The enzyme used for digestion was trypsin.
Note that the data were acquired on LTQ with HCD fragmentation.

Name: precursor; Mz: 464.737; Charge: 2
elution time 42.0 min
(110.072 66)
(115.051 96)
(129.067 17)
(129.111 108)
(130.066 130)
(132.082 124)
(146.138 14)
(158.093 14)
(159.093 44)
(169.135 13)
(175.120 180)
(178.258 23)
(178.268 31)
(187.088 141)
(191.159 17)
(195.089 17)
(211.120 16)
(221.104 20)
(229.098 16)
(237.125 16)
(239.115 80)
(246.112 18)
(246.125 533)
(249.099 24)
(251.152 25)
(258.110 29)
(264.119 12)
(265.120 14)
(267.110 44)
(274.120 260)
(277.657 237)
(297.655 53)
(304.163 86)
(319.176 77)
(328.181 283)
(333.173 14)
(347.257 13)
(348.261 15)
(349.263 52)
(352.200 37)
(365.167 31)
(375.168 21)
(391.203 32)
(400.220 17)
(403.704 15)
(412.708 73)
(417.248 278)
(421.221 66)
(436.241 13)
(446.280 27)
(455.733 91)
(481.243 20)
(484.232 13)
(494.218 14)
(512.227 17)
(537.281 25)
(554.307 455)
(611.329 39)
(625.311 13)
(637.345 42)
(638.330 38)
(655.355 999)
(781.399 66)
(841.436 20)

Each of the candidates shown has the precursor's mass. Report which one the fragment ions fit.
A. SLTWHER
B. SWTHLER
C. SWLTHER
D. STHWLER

B.

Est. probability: 0.99
Marked peaks: 110.072: imm H; 158.093: y1-NH3; 159.093: imm W; 175.120: y1; 211.120: int. TH-CO; 221.104: int. TH-H2O; 239.115: int. TH; 246.125: a2; 251.152: int. HL; 274.120: b2; 277.657: y4^2; 304.163: y2; 319.176: y5-H2O^2; 328.181: y5^2; 352.200: int. THL; 375.168: b3; 400.220: y3-NH3; 412.708: y6-NH3^2; 417.248: y3; 421.221: y6^2; 455.733: precursor-H2O^2; 481.243: int. THLE; 484.232: a4; 494.218: b4-H2O; 512.227: b4; 537.281: y4-NH3; 554.307: y4; 625.311: b5; 637.345: y5-H2O; 638.330: y5-NH3; 655.355: y5; 841.436: y6